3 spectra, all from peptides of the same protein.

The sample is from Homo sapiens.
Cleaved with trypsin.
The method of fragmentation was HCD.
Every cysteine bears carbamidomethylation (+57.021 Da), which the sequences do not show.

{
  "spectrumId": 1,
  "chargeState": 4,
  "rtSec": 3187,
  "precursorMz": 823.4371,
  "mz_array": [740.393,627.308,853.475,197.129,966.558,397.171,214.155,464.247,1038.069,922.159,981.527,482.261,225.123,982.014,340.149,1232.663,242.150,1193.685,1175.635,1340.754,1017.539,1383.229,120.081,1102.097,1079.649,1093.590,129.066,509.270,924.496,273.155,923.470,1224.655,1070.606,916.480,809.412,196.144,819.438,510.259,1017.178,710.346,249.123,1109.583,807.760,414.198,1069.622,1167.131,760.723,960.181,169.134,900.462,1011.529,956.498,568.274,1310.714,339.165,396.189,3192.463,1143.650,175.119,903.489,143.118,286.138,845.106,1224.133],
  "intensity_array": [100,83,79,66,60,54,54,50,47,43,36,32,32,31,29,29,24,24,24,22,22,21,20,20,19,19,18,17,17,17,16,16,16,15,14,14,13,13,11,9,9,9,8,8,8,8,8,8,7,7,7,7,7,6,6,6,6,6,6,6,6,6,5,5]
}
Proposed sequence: QIDGIGSGVNFQLNNQHKFNILILYSTTR
Chance of being right: 99%
Fragment annotation:
740.393: y6
627.308: y5
853.475: y7
966.558: y8
397.171: b4-NH3
214.155: a2
464.247: y4
1038.069: y17++
922.159: y24+++
981.527: y16++
225.123: b2-NH3
340.149: b3-NH3
1232.663: y20++
242.150: b2
1193.685: y10
1175.635: y19++
1340.754: y11
120.081: F immonium
1102.097: y18++
1079.649: y9
1093.590: y18-NH3++
509.270: b5-H2O
924.496: y15++
923.470: b10-H2O
809.412: b9-H2O
510.259: b5-NH3
710.346: b8-H2O
414.198: b4
1167.131: y19-NH3++
1310.714: y22++
339.165: b3-H2O
396.189: b4-H2O
175.119: y1
286.138: int. IDG
1224.133: y20-NH3++

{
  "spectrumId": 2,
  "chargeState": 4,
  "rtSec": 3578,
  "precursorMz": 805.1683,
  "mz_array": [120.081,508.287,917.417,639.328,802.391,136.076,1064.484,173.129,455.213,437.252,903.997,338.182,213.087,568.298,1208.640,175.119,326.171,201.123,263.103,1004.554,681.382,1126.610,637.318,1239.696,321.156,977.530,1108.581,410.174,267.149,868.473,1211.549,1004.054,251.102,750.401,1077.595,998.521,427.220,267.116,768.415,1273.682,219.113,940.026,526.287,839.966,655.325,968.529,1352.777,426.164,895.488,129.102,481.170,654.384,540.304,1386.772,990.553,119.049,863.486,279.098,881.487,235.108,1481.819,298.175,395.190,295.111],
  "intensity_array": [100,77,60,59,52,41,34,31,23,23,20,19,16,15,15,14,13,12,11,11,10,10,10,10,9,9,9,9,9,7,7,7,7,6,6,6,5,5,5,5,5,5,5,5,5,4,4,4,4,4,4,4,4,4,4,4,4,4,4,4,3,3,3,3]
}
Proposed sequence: SLPDLEILKKPISEVTDGAFFDYMAVYR
Chance of being right: 99%
Fragment annotation:
120.081: F immonium
508.287: y4
917.417: y7
639.328: y5
802.391: y6
136.076: Y immonium
1064.484: y8
173.129: a2
455.213: int. PDLE
437.252: y3
338.182: y2
213.087: int. PD
568.298: int. PDLEI
1208.640: b22++
175.119: y1
326.171: int. LPD
201.123: b2
263.103: int. FD
1004.554: b19++ isotope
681.382: int. PDLEIL
637.318: b6-H2O
321.156: y2-NH3
410.174: int. FFD
1211.549: y9
1004.054: b19++
251.102: int. DY-CO
750.401: b7-H2O
1077.595: b20++
427.220: int. PISE
267.116: int. YM-CO
768.415: b7
219.113: int. AF
940.026: b17++
526.287: b5
655.325: b6
968.529: b18++
426.164: int. FDY
863.486: b8-H2O
279.098: int. DY
881.487: b8
235.108: int. FD-CO
298.175: b3
395.190: b4-H2O
295.111: int. YM

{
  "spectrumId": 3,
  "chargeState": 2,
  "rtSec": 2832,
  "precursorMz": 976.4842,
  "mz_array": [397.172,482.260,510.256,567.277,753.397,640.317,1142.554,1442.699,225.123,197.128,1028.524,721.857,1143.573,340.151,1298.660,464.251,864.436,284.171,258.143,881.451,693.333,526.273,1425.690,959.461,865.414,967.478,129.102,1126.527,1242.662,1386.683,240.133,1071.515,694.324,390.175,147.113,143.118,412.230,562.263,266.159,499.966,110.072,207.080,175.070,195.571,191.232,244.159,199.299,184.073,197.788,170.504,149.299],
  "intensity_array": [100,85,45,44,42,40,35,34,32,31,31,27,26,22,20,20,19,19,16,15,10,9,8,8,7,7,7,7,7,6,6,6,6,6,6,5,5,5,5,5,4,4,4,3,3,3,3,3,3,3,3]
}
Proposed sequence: [Gln->pyro-Glu]-QIDGIGSGVNFQLNNQHK
Chance of being right: 99%
Fragment annotation:
397.172: b4
482.260: a5
510.256: b5
567.277: b6
753.397: y6
640.317: y5
1142.554: y9
1442.699: y13
225.123: b2
197.128: a2
1028.524: y8
721.857: y13++
340.151: b3
1298.660: y11
864.436: y16++
284.171: y2
258.143: int. IGS
881.451: y7
526.273: y4
1425.690: y13-NH3
967.478: prec-H2O++
129.102: y1-H2O
240.133: int. IGS-H2O
1071.515: b11
390.175: int. NFQ
147.113: y1
412.230: y3
266.159: y2-H2O
110.072: H immonium

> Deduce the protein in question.
F-box only protein 4 (FBXO4, Q9UKT5).

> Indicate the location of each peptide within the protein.
SLPDLEILKKPISEVTDGAFFDYMAVYR (117-144), QIDGIGSGVNFQLNNQHK (213-230), QIDGIGSGVNFQLNNQHKFNILILYSTTR (213-241).

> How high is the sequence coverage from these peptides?
They cover 15% of the protein, 57 of its 387 residues.